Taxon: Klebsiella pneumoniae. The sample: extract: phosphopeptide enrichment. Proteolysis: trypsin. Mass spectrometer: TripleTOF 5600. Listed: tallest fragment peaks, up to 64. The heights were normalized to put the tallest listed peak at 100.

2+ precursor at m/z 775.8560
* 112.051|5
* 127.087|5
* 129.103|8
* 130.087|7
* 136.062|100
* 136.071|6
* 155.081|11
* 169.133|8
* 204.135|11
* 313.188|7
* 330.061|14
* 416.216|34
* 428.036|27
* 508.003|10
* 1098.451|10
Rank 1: LSGPVSTMMAC[Carbamidomethyl]PDGK
Certainty: 0.60
Also possible: another sequence or form (prob. 0.40)
Labelled peaks: y1-H2O 129.103; y1-NH3 130.087; y2 204.135; y4 416.216